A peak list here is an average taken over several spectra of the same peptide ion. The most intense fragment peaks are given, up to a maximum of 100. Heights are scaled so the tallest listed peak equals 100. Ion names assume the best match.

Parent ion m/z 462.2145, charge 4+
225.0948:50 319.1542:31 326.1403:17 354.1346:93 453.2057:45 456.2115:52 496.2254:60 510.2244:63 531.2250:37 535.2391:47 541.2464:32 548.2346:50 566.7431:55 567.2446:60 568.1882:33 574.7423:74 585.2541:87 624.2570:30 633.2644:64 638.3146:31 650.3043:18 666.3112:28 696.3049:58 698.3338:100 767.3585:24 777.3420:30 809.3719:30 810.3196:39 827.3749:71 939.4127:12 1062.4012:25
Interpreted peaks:
ion	m/z
y6	698.3338
b3	354.1346
y5	585.2541
b10^2	574.7423
y7	827.3749
y11^2	633.2644
b9^2	510.2244
b15^3	567.2446
y10-18^2	566.7431
y4	456.2115
b2	225.0948
b14^3	548.2346
b4	453.2057
y14^3	541.2464
y3	319.1542
y11-18^2	624.2570
y7-18	809.3719
a3	326.1403
Assignment: SHEVKDEGHEIEHDGK (confidence 99%)
Chemical formula: C76H116N24O30
Cleavages seen: 11 of 15
Residues the ladder does not order: S1-H2, D6-H9

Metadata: Organism: Zea mays. Tandem mass spectra were obtained by CID.